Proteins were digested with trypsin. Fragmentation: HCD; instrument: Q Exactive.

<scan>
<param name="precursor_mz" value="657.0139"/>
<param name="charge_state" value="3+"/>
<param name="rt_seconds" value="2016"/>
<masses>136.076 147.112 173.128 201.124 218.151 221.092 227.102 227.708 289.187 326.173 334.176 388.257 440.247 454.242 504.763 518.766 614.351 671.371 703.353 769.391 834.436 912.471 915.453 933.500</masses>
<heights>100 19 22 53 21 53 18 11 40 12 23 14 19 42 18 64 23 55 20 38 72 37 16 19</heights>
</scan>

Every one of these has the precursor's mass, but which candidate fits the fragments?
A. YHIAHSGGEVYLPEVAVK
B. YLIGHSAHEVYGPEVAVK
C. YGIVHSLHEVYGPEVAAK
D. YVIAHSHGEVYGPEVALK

Candidate C.

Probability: 0.99
Labelled peaks: {"136.076": "imm Y", "147.112": "y(1)", "201.124": "y(2)-NH3", "218.151": "y(2)", "221.092": "b(2)", "227.102": "internal PE", "289.187": "y(3)", "326.173": "internal PEV", "334.176": "b(3)", "388.257": "y(4)", "454.242": "b(8)(2+)", "518.766": "b(9)(2+)", "614.351": "y(6)", "671.371": "y(7)", "834.436": "y(8)", "933.500": "y(9)"}